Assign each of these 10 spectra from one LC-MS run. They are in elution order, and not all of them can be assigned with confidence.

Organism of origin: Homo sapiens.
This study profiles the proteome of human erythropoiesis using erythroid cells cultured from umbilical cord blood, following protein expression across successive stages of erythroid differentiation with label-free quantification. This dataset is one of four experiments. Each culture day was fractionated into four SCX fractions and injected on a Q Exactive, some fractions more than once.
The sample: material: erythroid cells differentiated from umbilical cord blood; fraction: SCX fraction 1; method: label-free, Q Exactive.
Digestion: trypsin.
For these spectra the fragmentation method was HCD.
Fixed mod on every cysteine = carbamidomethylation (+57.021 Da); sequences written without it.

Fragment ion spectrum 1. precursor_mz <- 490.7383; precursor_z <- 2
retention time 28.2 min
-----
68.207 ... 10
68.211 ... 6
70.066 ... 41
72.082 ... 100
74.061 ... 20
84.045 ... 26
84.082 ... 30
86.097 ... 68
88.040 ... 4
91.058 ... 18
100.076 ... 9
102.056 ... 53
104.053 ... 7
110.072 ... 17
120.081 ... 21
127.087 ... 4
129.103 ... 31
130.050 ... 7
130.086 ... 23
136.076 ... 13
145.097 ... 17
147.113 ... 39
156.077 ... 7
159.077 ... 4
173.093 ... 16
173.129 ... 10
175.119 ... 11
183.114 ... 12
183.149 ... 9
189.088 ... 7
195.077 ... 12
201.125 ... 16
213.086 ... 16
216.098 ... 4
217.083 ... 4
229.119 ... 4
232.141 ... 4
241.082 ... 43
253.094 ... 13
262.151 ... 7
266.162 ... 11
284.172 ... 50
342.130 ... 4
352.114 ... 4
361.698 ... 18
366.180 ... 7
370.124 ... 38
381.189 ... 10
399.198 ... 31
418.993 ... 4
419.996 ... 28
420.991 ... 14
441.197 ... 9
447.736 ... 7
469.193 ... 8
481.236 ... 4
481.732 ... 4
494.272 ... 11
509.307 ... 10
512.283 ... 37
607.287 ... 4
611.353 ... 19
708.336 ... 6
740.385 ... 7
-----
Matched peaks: 147.113 = y1+, 284.172 = y2+, 399.198 = y3+, 512.283 = y4+, 611.353 = y5+, 241.082 = b2+, 370.124 = b3+, 469.193 = b4+, 129.103 = y1-H2O+, 130.086 = y1-NH3+, 266.162 = y2-H2O+, 381.189 = y3-H2O+, 494.272 = y4-H2O+, 361.698 = y6-H2O++, 352.114 = b3-H2O+, 84.045 = a1+, 213.086 = a2+, 342.130 = a3+, 441.197 = a4+, 481.732 = p-H2O++, 201.125 = internal EV-CO, 229.119 = internal EV, 253.094 = internal DH, 366.180 = internal IDH, 72.082 = imm V, 84.082 = imm K-NH3, 86.097 = imm L/I, 88.040 = imm D, 102.056 = imm E, 110.072 = imm H
Sequence: [Gln->pyro-Glu]-QEEVIDHK, probability 99%

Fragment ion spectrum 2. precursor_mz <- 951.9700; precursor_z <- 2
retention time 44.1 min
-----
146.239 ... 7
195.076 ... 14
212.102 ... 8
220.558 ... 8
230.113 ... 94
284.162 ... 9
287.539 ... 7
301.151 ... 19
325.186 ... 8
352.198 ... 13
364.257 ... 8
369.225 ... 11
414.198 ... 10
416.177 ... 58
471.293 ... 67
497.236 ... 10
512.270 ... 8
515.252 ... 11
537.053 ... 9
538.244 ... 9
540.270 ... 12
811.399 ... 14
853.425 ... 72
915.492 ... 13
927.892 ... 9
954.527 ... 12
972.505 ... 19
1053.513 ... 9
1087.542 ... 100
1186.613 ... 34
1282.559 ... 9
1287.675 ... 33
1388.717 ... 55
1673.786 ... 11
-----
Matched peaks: 471.293 = y4+, 915.492 = y8+, 972.505 = y9+, 1087.542 = y10+, 1186.613 = y11+, 1287.675 = y12+, 1388.717 = y13+, 230.113 = b2+, 301.151 = b3+, 416.177 = b4+, 515.252 = b5+, 212.102 = b2-H2O+, 497.236 = b5-H2O+, 325.186 = internal PNI, 414.198 = internal QADV
Sequence: TQADVTTVN[Deamidated]GTQTNPNIK, probability 99%

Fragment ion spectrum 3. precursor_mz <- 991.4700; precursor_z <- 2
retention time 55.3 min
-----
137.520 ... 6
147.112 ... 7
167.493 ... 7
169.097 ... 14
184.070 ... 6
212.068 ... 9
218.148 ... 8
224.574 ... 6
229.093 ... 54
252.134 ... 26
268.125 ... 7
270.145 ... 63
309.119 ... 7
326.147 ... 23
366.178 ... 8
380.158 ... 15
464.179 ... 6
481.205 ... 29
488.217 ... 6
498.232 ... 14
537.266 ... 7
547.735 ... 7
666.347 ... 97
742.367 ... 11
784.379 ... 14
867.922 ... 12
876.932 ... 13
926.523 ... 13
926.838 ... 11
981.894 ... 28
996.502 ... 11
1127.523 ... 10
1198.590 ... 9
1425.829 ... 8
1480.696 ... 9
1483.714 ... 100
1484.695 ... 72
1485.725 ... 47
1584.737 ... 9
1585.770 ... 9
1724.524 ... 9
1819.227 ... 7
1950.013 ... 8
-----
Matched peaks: 147.112 = y1+, 218.148 = y2+, 666.347 = y6+, 996.502 = y10+, 1198.590 = y12+, 1483.714 = y15+, 742.367 = y15++, 1584.737 = y16+, 876.932 = y18++, 229.093 = b2+, 326.147 = b3+, 498.232 = b5+, 784.379 = y16-NH3++, 867.922 = y18-H2O++, 212.068 = b2-NH3+, 309.119 = b3-NH3+, 380.158 = b4-NH3+, 481.205 = b5-NH3+, 169.097 = internal PA, 252.134 = internal PAT-H2O, 270.145 = internal PAT, 488.217 = internal PSTAM
Sequence: NNPATPSTAMGSSVPYSTAK isolated at M+1, probability 90%

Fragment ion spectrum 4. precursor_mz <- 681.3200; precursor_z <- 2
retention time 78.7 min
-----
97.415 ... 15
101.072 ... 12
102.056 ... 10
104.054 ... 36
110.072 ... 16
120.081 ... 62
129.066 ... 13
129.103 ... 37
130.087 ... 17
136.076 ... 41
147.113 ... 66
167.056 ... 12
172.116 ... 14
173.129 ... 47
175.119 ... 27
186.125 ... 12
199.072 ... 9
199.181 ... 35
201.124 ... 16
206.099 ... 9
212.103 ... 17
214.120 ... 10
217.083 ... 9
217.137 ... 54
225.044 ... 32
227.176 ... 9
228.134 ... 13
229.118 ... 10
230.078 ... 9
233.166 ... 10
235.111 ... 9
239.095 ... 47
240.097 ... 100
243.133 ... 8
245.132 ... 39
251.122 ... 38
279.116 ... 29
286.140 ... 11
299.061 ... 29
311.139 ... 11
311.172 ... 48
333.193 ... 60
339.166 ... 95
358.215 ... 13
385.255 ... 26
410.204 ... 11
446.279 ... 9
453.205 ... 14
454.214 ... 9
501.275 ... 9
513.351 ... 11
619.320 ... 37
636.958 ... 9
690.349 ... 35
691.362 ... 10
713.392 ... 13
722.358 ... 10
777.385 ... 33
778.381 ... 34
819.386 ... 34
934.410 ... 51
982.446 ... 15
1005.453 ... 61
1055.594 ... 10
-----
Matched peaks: 147.113 = y1+, 333.193 = y2+, 446.279 = y3+, 690.349 = y5+, 819.386 = y6+, 410.204 = y6++, 934.410 = y7+, 1005.453 = y8+, 129.103 = y1-H2O+, 130.087 = y1-NH3+, 240.097 = b2-NH3+, 339.166 = b3-NH3+, 101.072 = a1+, 286.140 = internal VAD, 102.056 = imm E
Sequence: QQVADEDEIWK isolated at M+1, probability 55% or Q[Deamidated]QVADEDEIWK, probability 25% or QQ[Deamidated]VADEDEIWK, probability 10%

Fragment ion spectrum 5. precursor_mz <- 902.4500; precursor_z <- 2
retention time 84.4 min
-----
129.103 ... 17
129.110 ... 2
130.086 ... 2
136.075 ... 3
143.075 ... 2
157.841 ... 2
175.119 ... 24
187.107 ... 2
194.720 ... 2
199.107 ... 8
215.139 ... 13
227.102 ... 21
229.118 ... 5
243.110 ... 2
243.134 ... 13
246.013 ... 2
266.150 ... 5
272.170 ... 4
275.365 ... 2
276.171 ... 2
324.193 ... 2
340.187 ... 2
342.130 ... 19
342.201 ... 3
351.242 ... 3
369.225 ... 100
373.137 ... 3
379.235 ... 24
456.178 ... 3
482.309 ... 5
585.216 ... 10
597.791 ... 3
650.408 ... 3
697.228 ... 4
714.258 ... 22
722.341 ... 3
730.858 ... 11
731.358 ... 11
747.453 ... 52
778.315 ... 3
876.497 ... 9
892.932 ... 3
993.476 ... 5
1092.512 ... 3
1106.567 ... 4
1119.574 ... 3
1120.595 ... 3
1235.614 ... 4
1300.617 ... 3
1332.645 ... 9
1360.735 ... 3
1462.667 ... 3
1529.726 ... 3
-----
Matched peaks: 175.119 = y1+, 272.170 = y2+, 369.225 = y3+, 482.309 = y4+, 650.408 = y6+, 747.453 = y7+, 876.497 = y8+, 1119.574 = y10+, 730.858 = y13++, 722.341 = y13-NH3++, 892.932 = p-H2O++, 199.107 = internal PE-CO, 215.139 = internal TL, 227.102 = internal PE, 266.150 = internal PPA, 340.187 = internal LPE, 342.130 = internal PED, 373.137 = internal NEE, 379.235 = internal PPAL, 585.216 = internal PEDNE, 714.258 = internal PEDNEE, 731.358 = y13++ M+1
Sequence: QTLPEDNEEPPALPPR isolated at M+1, probability 85%

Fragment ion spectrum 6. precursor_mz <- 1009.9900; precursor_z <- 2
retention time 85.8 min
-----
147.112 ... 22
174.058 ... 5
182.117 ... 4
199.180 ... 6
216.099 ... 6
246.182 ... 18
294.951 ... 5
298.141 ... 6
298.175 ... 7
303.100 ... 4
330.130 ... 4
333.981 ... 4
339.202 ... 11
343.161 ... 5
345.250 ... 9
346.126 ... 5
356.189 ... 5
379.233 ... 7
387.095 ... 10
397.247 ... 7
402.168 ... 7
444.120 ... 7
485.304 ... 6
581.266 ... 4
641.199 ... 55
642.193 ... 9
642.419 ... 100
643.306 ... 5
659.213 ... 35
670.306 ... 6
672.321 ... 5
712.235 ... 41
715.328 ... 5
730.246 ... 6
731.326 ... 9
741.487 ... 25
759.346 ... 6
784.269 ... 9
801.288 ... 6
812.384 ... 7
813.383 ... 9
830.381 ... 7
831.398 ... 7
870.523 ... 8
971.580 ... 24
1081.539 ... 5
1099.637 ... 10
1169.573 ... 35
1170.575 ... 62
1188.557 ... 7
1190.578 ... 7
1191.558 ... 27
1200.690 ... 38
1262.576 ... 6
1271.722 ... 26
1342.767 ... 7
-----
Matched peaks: 147.112 = y1+, 246.182 = y2+, 345.250 = y3+, 642.419 = y6+, 741.487 = y7+, 870.523 = y8+, 971.580 = y9+, 1099.637 = y10+, 1200.690 = y11+, 1271.722 = y12+, 1342.767 = y13+, 387.095 = b3-NH3+, 444.120 = b4-NH3+, 659.213 = b6-H2O+, 730.246 = b7-H2O+, 801.288 = b8-H2O+, 298.175 = internal PSL, 397.247 = internal VPSL
Sequence: CDQGN[Deamidated]TAATQTEVPSLVVK, probability 65% or CDQ[Deamidated]GNTAATQTEVPSLVVK, probability 20% or CDQGNTAATQTEVPSLVVK isolated at M+1, probability 10%

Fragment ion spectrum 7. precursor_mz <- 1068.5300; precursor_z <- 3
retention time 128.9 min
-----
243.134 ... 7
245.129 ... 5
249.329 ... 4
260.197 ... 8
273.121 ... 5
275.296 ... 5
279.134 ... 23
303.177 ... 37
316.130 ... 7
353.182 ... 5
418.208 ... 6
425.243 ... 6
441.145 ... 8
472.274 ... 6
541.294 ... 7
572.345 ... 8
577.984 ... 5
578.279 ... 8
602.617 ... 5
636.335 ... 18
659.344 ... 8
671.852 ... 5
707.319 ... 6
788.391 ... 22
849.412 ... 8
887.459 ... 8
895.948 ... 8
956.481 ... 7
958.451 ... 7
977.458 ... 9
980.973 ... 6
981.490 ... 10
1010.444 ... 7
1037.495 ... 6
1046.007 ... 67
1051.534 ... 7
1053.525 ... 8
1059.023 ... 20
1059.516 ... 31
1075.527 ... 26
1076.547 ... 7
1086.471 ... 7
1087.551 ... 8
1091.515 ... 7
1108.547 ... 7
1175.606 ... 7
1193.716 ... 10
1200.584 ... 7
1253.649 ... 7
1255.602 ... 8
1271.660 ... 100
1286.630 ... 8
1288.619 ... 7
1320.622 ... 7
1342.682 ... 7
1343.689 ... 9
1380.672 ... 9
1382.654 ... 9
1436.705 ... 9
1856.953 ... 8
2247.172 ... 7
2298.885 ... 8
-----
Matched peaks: 303.177 = y2+, 418.208 = y3+, 659.344 = y5+, 788.391 = y6+, 887.459 = y7+, 1075.527 = y9+, 1271.660 = y11+, 636.335 = y11++, 1342.682 = y12+, 671.852 = y12++, 243.134 = b2+, 541.294 = b5+, 956.481 = b9+, 1053.525 = b10+, 1200.584 = b11+, 1253.649 = y11-H2O+, 353.182 = b3-H2O+, 578.279 = internal PFFW, 707.319 = internal PFFWE, 1343.689 = y12+ M+1
Sequence: ELQGLATN[Deamidated]QPFFWEAQAPVSTVEQLDQR, probability 55% or ELQGLATNQ[Deamidated]PFFWEAQAPVSTVEQLDQR, probability 30%
Localization is not certain.

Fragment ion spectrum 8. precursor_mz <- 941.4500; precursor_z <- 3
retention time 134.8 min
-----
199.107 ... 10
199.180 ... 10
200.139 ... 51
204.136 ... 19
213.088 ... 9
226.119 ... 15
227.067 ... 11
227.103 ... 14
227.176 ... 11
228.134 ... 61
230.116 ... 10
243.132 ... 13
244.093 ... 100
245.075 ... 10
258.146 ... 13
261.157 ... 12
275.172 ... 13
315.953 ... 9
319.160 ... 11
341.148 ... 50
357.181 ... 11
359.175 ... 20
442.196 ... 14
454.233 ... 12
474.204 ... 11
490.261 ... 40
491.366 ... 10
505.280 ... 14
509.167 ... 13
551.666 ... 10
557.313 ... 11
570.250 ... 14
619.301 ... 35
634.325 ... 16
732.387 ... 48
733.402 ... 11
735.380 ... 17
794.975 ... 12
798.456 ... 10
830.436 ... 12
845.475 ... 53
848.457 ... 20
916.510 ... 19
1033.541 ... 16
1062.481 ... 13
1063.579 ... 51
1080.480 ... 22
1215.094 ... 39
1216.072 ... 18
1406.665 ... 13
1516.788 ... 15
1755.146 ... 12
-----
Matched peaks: 261.157 = y2+, 490.261 = y5+, 619.301 = y6+, 732.387 = y7+, 845.475 = y8+, 916.510 = y9+, 1063.579 = y10+, 1516.788 = y14+, 228.134 = b2+, 359.175 = b3+, 474.204 = b4+, 200.139 = a2+, 230.116 = internal SAA, 341.148 = internal DPQ, 442.196 = internal DPQT, 454.233 = internal PDQL, 509.167 = internal MDFD, 570.250 = internal PQTDQ
Sequence: NLMDFDPQTDQPDQLFALLESAANK isolated at M+1, probability 85%

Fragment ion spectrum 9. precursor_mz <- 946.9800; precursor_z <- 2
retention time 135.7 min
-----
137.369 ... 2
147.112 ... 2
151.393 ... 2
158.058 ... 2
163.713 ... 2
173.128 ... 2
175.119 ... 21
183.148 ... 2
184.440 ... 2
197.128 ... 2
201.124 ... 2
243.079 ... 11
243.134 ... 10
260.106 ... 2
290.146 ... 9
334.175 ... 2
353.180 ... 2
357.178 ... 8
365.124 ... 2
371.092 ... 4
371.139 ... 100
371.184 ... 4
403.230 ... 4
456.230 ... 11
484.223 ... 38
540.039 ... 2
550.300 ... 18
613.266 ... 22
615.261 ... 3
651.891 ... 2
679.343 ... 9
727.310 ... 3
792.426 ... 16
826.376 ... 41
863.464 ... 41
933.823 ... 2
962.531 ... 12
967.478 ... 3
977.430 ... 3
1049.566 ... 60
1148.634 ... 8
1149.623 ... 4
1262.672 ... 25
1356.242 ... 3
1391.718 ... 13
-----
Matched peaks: 175.119 = y1+, 290.146 = y2+, 403.230 = y3+, 550.300 = y4+, 679.343 = y5+, 792.426 = y6+, 863.464 = y7+, 962.531 = y8+, 1049.566 = y9+, 1148.634 = y10+, 1262.672 = y11+, 1391.718 = y12+, 260.106 = b2+, 243.079 = b2-NH3+, 371.139 = b3-NH3+, 484.223 = b4-NH3+, 613.266 = b5-NH3+, 727.310 = b6-NH3+, 826.376 = b7-NH3+, 243.134 = internal LE, 357.178 = internal LEN
Sequence: QMQLENVSVALEFLDR isolated at M+1, probability 85%

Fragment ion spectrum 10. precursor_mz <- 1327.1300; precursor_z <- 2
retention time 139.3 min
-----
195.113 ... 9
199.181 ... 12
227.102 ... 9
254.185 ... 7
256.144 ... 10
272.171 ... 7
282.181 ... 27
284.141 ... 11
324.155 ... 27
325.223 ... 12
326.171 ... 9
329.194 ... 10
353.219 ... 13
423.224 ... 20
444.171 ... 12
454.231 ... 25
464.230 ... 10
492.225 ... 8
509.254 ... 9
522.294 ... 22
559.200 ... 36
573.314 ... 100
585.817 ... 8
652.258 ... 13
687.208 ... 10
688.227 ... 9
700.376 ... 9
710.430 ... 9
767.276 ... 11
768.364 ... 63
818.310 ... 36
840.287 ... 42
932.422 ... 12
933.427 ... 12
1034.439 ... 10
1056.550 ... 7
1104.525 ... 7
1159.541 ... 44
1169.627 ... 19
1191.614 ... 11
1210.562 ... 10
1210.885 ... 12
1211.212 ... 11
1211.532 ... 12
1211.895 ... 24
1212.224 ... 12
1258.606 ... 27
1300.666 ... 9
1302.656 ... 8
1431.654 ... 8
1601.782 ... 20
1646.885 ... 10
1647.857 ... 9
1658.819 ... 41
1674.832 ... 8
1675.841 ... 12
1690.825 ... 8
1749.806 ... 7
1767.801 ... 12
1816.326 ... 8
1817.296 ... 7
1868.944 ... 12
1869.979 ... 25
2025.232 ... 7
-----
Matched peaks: 272.171 = y2+, 329.194 = y3+, 573.314 = y5+, 1159.541 = y11+, 1258.606 = y12+, 1601.782 = y15+, 1658.819 = y16+, 1868.944 = y18+, 227.102 = b2+, 324.155 = b3+, 492.225 = b4-H2O+, 652.258 = b5-H2O+, 767.276 = b6-H2O+, 1034.439 = b9-H2O+, 326.171 = internal DPL, 444.171 = internal PWC, 559.200 = internal PWCD
Sequence: Q[Deamidated]PPWCDPLGPFVVGGEDLDPFGPR, probability 50% or QPPWCDPLGPFVVGGEDLDPFGPR isolated at M+1, probability 40%
Deamidation and a 13C precursor both add about 1 Da.